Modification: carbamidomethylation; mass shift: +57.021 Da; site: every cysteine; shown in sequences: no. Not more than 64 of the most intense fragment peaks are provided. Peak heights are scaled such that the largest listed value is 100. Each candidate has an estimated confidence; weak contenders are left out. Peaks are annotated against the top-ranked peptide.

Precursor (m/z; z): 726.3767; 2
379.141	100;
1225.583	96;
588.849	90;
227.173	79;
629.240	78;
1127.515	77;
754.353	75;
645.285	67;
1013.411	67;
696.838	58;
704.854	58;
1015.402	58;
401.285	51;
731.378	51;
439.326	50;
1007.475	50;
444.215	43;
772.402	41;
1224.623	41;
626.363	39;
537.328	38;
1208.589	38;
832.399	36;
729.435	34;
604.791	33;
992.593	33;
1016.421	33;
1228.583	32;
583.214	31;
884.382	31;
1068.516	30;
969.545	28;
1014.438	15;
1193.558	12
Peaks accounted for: y7 = 884.382, y8 +E = 1013.411, y10 +VI = 1225.583, b2 +IL = 227.173, b4 +VI = 439.326
Rank 1: ILVIEDDISFCK (strong)
Modified residues: only the fixed ones | Intensity explained: 19% | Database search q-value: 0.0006

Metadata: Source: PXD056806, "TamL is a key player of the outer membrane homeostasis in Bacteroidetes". Species: Flavobacterium johnsoniae. The sample: medium: CYE medium. Enzyme: trypsin. Measurements were performed with timsTOF Pro as the instrument.